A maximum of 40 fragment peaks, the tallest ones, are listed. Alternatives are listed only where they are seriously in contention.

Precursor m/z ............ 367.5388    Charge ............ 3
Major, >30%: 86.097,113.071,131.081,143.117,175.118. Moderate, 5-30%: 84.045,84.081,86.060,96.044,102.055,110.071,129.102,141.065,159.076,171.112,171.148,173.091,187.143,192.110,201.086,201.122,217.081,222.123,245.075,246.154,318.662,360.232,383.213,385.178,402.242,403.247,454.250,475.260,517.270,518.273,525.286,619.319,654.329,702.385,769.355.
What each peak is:
175.118,y1 +R
360.232,y3 +GK
475.260,y4 +N(deam)
702.385,y7 +GAV
201.086,b2 +AE
173.091,a2
84.045,imm. E-18
84.081,imm. K-17
102.055,imm. E
Leading candidate: AEVVGAVN(deam)GKR (prob. 0.80); alternatively anything else (prob. 0.20)
Precursor neutral mass: 1099.595 Da

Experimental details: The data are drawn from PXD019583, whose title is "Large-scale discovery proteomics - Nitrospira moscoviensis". Taxon: Nitrospira moscoviensis. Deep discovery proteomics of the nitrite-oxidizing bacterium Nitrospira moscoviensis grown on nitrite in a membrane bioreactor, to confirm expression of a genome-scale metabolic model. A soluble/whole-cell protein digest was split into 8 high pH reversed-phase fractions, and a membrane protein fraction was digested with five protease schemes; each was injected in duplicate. Conditions of this sample: run type: fraction series; strain: M-1; genome: NZ_CP011801.1; material: cells; medium: NOB mineral salts medium with nitrite; setting: membrane bioreactor, steady state; extract: soluble protein fraction, high pH reversed-phase fractionated; fraction: high pH fraction 1. Proteolysis was carried out with trypsin. What were the spectra measured on? Q Exactive.